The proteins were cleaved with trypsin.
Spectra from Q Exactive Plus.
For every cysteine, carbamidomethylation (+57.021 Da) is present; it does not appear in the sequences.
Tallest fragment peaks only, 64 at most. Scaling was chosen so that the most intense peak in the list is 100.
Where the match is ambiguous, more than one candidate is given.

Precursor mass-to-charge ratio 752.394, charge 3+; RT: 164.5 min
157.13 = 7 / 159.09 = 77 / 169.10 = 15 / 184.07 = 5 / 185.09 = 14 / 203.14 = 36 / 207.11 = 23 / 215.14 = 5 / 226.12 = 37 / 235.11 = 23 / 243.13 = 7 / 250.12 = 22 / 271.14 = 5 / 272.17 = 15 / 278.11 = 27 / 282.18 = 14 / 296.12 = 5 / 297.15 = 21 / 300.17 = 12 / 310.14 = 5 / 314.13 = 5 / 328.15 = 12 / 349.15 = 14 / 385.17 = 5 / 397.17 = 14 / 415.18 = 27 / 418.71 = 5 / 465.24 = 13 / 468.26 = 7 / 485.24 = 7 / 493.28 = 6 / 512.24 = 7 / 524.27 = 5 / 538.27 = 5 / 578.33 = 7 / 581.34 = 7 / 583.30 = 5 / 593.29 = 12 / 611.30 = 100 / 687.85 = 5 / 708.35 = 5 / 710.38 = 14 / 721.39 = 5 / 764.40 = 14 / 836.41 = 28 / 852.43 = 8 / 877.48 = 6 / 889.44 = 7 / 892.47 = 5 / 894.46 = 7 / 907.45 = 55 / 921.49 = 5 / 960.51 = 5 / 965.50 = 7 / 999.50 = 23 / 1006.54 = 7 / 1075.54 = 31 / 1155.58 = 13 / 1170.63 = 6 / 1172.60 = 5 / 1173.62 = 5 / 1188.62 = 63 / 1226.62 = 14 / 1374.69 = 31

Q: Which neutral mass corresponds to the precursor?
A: The m/z less the proton mass (1.00728), all multiplied by 3, is 2254.160 Da.

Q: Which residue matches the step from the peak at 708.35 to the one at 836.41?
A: The difference is 128.06, which corresponds to glutamine (Q), residue mass 128.06.

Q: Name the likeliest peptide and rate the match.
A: SPTEPVPQAPALWIETTAYAL (near certain)

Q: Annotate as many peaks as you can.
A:
imm W 159.09
int. AP 169.10
b2 185.09
y2 203.14
int. AY-28 207.11
int. IE-28 215.14
int. PQ 226.12
int. AY 235.11
int. IE 243.13
int. LW-28 272.17
int. PAL 282.18
int. PQA 297.15
int. LW 300.17
int. PTE-18 310.14
int. PTE 328.15
b4-18 397.17
b4 415.18
int. PALW 468.26
int. PVPQA 493.28
b5 512.24
int. PTEPV 524.27
int. PQAPAL 578.33
int. PALWI 581.34
b6-18 593.29
b6 611.30
b7 708.35
int. PALWIE 710.38
b8 836.41
b9-18 889.44
b9 907.45
b11 1075.54
b12 1188.62
b13 1374.69

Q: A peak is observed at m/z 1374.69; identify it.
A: That peak, m/z 1374.69, is b13: the first 13 residues (SPTEPVPQAPALW), charge 1+.

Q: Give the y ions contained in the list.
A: y2.

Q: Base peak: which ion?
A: The peak at m/z 611.30 is assigned to b6, which represents the first 6 residues (SPTEPV), charge 1+.